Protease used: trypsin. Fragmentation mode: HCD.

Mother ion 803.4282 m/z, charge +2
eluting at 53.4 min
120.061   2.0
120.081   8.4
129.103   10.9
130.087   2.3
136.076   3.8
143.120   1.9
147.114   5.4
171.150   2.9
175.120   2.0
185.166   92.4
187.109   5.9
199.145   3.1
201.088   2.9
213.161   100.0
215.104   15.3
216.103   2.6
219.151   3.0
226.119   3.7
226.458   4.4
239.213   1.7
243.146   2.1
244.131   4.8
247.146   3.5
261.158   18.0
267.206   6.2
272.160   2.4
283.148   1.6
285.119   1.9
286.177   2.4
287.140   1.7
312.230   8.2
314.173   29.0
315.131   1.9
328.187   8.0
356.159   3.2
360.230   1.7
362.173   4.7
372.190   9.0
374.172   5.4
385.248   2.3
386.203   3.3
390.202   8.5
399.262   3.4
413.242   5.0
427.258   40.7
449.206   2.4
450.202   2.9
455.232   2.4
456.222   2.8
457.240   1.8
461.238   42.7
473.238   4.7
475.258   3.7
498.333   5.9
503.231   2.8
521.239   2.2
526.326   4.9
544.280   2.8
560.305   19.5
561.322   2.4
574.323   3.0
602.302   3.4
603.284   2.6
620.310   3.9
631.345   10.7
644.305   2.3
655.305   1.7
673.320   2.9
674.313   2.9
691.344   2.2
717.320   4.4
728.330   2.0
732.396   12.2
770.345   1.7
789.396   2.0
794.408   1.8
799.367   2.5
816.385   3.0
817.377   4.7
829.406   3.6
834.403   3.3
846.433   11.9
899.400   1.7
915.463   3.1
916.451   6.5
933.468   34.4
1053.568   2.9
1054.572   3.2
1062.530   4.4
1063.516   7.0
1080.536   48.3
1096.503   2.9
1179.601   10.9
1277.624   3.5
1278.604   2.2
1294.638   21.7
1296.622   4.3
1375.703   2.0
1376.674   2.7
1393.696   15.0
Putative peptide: LVVDVFSNTAVAENK [near certain, 99%]
Modifications: none; Elemental formula: C71H116N18O24; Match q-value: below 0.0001; Neutral mass: 1604.842 Da; Order not fixed by the main ion series: L1-V2
Annotation:
mz,ion
213.16,b2
185.17,a2
1080.54,y10
461.24,y4
427.26,b4
933.47,y9
314.17,internal-VVD
1294.64,y12
560.31,y5
261.16,y2
215.10,internal-VD
1393.70,y13
732.40,y7
846.43,y8
1179.60,y11
129.10,y1-18
631.35,y6
372.19,y3-18
390.20,y3
120.08,imm. F
312.23,b3
1063.52,y10-17
916.45,y9-17
187.11,internal-VD-28
498.33,a5
374.17,internal-SNTA
147.11,y1
413.24,internal-VVDV
526.33,b5
244.13,y2-17
362.17,internal-DVF
1062.53,y10-18
829.41,y8-17
247.15,internal-VF
399.26,a4
386.20,internal-NTAV
915.46,y9-18
199.15,internal-VV
219.15,internal-VF-28
171.15,internal-VV-28
201.09,internal-AE
450.20,internal-FSNT
1376.67,y13-17
449.21,internal-DVFS
272.16,internal-TAV
130.09,y1-17
243.15,y2-18
1375.70,y13-18
315.13,internal-AEN